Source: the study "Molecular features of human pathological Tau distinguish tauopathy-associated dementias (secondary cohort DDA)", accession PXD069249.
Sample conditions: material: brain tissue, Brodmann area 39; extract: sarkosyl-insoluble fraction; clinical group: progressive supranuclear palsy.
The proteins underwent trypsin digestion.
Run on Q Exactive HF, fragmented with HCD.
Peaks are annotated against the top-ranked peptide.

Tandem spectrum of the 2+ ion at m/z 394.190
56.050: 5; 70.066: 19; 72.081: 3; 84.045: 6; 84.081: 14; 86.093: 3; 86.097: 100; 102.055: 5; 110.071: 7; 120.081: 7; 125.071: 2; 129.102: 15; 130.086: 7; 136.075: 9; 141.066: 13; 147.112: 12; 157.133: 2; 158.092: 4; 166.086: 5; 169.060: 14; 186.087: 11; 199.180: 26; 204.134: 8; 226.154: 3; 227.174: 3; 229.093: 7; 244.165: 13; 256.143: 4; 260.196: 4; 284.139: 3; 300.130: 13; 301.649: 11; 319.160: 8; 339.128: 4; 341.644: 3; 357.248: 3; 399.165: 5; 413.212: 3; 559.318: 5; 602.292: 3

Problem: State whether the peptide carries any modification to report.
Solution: Nope.

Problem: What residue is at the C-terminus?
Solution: Lysine (K)

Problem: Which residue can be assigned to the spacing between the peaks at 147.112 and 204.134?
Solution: Taking the difference yields 57.022, in agreement with glycine (G), residue mass 57.021.

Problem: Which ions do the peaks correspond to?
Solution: 147.112 [y1 +K], 204.134 [y2 +G], 319.160 [y3 +D], 602.292 [y5 +PW], 301.649 [y5^2], 186.087 [b2 +AN], 129.102 [y1-H2O], 130.086 [y1-NH3], 169.060 [b2-NH3], 158.092 [a2], 399.165 [internal PWD], 70.066 [imm. P], 84.081 [imm. K-NH3]

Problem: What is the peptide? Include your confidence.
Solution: ANPWDGK
Probability: 95%
Other contenders: none close

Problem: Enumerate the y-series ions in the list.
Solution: y1, y2, y3 and y5.

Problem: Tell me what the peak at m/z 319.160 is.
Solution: The ion y3 accounts for m/z 319.160: the last 3 residues (DGK), charge 1+.

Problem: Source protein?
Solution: Aflatoxin B1 aldehyde reductase member 2 (AKR7A2, O43488), residues 106 to 112.